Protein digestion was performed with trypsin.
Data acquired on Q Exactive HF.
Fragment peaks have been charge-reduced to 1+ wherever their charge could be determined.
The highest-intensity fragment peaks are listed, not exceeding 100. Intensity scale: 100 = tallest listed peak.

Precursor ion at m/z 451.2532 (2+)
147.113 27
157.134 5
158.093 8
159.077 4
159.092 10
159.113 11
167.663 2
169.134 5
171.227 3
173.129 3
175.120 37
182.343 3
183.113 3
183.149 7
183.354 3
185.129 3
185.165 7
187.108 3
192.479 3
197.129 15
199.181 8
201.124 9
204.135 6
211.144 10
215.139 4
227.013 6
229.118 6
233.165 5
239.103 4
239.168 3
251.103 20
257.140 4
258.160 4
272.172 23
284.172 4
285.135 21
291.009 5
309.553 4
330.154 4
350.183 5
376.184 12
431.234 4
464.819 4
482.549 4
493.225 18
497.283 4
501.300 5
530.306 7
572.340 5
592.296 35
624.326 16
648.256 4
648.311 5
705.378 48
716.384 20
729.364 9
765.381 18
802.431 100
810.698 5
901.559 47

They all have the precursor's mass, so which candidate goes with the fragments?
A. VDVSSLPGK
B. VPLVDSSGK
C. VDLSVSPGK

Best fit: B
b and y ions with a match: 4 for A, 7 for B and 3 for C.

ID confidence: almost certain, 99%
Interpreted peaks: 147.113 -> y(1)+ | 204.135 -> y(2)+ | 493.225 -> y(5)+ | 592.296 -> y(6)+ | 705.378 -> y(7)+ | 802.431 -> y(8)+ | 197.129 -> b(2)+ | 187.108 -> y(2)-NH3+ | 169.134 -> a(2)+